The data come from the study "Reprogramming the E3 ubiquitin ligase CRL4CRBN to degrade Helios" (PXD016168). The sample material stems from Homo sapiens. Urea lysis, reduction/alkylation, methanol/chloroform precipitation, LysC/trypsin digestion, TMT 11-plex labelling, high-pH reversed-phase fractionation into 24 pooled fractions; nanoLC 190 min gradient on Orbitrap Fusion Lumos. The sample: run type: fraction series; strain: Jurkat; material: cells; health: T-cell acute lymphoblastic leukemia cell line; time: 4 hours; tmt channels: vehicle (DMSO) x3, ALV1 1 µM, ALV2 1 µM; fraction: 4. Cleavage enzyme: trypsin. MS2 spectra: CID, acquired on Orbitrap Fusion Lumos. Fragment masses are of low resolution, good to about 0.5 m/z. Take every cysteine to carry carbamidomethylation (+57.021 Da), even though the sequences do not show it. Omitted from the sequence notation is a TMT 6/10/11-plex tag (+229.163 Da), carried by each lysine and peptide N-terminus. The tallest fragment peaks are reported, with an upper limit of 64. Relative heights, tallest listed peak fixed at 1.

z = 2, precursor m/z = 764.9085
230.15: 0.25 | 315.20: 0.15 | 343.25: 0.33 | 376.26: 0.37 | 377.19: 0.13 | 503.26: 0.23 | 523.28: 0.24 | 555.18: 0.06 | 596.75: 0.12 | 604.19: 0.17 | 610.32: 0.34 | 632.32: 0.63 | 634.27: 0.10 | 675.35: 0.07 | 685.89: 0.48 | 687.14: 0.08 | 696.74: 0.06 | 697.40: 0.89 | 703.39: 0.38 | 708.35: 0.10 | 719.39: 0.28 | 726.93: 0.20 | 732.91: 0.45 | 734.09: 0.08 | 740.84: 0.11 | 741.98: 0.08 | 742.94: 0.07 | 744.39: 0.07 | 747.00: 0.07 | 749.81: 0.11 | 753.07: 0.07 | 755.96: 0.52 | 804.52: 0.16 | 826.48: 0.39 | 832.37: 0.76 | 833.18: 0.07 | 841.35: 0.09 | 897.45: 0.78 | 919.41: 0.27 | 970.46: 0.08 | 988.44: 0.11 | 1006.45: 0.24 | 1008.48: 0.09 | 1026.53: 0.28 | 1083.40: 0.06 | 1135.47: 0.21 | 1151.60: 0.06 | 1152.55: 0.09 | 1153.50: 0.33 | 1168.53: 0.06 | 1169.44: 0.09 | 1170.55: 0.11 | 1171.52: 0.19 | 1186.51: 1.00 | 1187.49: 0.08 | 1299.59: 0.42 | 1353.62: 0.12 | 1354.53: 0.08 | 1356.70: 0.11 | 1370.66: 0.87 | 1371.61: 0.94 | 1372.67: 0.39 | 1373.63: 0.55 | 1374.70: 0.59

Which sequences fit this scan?
LCEAESSFK - 99%

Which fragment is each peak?
1186.51: y8, 697.40: y4, 897.45: y6, 832.37: b5, 632.32: b3, 755.96: p-18^2, 826.48: y5, 703.39: b4, 376.26: y1, 610.32: y3, 1153.50: b8, 343.25: b1, 1026.53: y7, 919.41: b6, 1006.45: b7, 523.28: y2, 503.26: b2, 1135.47: b8-18, 604.19: a3, 315.20: a1, 377.19: y1 M+1, 988.44: b7-18, 1169.44: y8-17, 1008.48: y7-18, 1187.49: y8 M+1, 675.35: a4, 833.18: b5 M+1, 1168.53: y8-18

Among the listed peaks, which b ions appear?
b1, b2, b3, b4, b5, b6, b7 and b8.

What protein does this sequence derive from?
Guanine nucleotide exchange factor C9orf72 (C9orf72, Q96LT7), residues 265 to 273.

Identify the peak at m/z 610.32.
For m/z 610.32, the assignment is y3: the last 3 residues (SFK), charge 1+.